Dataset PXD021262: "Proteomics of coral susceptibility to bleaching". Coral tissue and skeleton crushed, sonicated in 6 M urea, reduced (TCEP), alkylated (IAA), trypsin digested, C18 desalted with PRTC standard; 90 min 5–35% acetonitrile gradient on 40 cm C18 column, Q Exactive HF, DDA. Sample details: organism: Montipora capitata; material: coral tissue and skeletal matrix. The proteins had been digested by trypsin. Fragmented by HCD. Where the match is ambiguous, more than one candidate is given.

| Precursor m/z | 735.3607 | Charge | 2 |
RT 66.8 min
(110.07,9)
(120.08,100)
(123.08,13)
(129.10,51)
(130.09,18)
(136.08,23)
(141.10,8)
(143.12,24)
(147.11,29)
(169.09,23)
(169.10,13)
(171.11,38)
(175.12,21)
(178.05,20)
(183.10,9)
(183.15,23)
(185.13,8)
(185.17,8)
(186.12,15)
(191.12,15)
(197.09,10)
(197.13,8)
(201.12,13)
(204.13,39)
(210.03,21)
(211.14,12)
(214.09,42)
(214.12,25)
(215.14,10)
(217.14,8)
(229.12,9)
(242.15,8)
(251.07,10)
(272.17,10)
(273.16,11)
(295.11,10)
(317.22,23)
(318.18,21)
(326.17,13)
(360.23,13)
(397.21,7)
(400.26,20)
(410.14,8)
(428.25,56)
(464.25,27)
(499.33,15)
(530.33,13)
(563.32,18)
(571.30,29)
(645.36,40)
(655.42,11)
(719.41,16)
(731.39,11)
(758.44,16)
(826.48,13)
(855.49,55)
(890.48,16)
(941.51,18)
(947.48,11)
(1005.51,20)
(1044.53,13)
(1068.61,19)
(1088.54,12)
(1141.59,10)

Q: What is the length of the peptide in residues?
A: 14 amino acid residues.

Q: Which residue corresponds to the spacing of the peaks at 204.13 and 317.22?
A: Gap: 113.09 | Match: leucine or isoleucine (L/I) | Residue mass: 113.08

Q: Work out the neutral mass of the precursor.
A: 1468.707 Da, where the mass equals 2 times (m/z − 1.00728).

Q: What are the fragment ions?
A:
120.08 Imm-F
129.10 y1-H2O+
130.09 y1-NH3+
143.12 a2+
147.11 y1+
171.11 b2+
186.12 y2-H2O+
204.13 y2+
317.22 y3+
318.18 b3+
400.26 y4-CH4SO+
410.14 FM[Oxidation]D internal
464.25 y4+
499.33 y5-CH4SO+
563.32 y5+
655.42 y7-CH4SO+
719.41 y7+
826.48 y9-CH4SO+
890.48 y9+
941.51 y10-CH4SO+
1005.51 y10+
1088.54 y11-CH4SO+

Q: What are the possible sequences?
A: VAFM[Oxidation]DGNGVVM[Oxidation]LGK, secure

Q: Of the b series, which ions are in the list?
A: b2 and b3.

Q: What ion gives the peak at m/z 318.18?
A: Ion: b3+. m/z: 318.18. Corresponds to the first 3 residues (VAF), charge 1+.

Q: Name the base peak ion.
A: At m/z 120.08 the ion is Imm-F, which denotes the immonium ion of phenylalanine.

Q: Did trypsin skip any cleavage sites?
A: The peptide contains none.